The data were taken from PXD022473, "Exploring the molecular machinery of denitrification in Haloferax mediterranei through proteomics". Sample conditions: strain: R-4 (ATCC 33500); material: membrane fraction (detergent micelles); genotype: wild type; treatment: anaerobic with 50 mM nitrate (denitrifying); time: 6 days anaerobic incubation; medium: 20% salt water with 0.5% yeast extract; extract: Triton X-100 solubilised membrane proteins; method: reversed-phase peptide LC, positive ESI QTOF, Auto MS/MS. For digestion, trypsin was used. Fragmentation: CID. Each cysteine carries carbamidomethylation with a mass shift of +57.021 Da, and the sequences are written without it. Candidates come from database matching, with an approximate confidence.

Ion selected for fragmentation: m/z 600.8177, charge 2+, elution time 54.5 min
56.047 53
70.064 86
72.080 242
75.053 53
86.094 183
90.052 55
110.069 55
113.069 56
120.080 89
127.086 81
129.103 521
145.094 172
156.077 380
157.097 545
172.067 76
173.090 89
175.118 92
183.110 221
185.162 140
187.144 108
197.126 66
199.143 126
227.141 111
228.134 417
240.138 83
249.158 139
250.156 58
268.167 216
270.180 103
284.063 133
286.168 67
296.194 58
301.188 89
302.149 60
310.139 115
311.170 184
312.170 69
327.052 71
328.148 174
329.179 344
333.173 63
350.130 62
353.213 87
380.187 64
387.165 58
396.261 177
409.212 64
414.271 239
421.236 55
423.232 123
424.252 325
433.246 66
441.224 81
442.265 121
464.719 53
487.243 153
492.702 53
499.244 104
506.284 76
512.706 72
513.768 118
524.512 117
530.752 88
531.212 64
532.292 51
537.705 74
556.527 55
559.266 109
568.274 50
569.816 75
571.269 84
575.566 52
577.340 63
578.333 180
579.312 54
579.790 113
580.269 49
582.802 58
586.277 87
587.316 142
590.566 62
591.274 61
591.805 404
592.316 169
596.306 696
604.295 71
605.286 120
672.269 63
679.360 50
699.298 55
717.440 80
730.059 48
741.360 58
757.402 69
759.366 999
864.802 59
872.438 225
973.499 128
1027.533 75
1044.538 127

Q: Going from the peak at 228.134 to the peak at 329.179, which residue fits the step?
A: Gap 101.045: threonine (T), residue mass 101.048.

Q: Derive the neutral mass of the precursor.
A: 1199.621 Da, obtained as 2 × (m/z − 1.00728).

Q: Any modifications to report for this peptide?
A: The answer is no.

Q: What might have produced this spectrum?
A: GVATLYPETIH
Certainty: secure
Lower-ranked matches: n/a

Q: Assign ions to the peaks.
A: y1 (156.08) | y4 (499.24) | y5 (596.31) | y6 (759.37) | y6²⁺ (380.19) | y8 (973.50) | y9 (1044.54) | b2 (157.10) | b3 (228.13) | b4 (329.18) | b5 (442.27) | y6-H2O (741.36) | y9-H2O²⁺ (513.77) | b4-H2O (311.17) | b5-H2O (424.25) | b6-H2O (587.32) | b10-H2O (1027.53) | a2 (129.10) | a4 (301.19) | a5 (414.27) | precursor-H2O²⁺ (591.81) | AT internal (173.09) | PET-H2O internal (310.14) | PET internal (328.15) | imm. P (70.06) | imm. V (72.08) | imm. L/I (86.09) | imm. H (110.07)

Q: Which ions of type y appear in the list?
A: y1, y4, y5, y6, y8 and y9.

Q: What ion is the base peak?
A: Peak at m/z 759.366, assigned y6: the last 6 residues (YPETIH), charge 1+.

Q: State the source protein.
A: C4-dicarboxylate ABC transporter substrate-binding protein (imp, I3R8S8), residues 140 to 150.